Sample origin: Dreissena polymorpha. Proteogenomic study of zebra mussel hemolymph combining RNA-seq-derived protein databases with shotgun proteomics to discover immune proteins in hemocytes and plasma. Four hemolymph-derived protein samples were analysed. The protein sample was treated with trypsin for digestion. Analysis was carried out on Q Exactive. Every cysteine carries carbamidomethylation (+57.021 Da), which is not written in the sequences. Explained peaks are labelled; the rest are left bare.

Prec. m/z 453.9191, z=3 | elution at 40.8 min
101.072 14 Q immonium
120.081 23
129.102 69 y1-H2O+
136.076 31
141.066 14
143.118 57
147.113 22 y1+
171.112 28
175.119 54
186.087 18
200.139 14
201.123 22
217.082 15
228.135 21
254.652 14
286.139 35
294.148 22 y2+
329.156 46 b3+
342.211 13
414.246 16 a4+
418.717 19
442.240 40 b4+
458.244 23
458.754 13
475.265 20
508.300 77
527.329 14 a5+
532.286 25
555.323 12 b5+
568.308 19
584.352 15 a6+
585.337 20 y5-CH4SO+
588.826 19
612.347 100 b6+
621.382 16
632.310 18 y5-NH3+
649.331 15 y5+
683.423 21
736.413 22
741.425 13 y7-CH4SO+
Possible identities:
#1 GRDLIGVQNLM(+15.99)K: 99%
Mods: oxidation on M11; Monoisotopic mass: 1358.7340 Da; Intensity explained: 41%; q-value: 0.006; Neutral mass: 1358.735 Da; Residues whose order the peaks leave open: G1-D3, Q8-L10
Likely also present: GLDIPHVR [z=2] - 171.112 is b2+ | 175.119 is y1+ | 286.139 is b3+ | 508.300 is y4+ | 621.382 is y5+ | 736.413 is y6+